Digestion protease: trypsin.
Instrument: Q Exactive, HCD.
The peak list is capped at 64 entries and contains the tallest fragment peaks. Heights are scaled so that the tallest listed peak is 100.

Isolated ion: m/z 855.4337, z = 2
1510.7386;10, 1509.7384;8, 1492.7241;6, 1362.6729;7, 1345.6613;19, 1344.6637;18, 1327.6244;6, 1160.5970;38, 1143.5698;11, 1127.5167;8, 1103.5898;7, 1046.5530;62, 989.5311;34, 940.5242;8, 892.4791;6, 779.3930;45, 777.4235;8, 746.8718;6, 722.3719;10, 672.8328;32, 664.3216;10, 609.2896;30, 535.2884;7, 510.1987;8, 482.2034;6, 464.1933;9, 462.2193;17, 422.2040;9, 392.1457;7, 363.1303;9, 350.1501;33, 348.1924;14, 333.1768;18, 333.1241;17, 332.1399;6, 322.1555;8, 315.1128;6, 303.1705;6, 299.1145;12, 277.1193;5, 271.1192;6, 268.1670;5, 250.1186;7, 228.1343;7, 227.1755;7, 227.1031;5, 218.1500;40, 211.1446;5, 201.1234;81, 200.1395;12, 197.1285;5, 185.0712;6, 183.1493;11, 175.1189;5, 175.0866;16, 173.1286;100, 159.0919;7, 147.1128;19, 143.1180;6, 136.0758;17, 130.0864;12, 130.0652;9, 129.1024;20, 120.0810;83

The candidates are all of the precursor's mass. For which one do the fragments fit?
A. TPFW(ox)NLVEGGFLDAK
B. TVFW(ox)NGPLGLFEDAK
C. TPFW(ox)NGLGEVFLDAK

Final answer: B, TVFW(ox)NGPLGLFEDAK. Matched b and y ions per candidate: 4 for A, 16 for B and 4 for C.

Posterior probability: 0.90
Fragment matches: 120.08: Imm-F; 129.10: y1-H2O; 130.09: y1-NH3; 147.11: y1; 159.09: Imm-W; 173.13: a2; 183.15: int(PL-CO); 200.14: y2-H2O; 201.12: b2; 211.14: int(PL); 218.15: y2; 268.17: int(GPL); 277.12: int(FE); 322.16: int(FW(ox)-CO); 333.18: y3; 348.19: b3; 350.15: int(FW(ox)); 392.15: int(FED); 462.22: y4; 464.19: int(FW(ox)N); 609.29: y5; 672.83: y12-H2O(2+); 722.37: y6; 779.39: y7; 892.48: y8; 989.53: y9; 1046.55: y10; 1143.57: y11-NH3; 1160.60: y11; 1344.66: y12-H2O; 1345.66: y12-H2O+i; 1362.67: y12; 1492.72: b13; 1509.74: y13; 1510.74: y13+i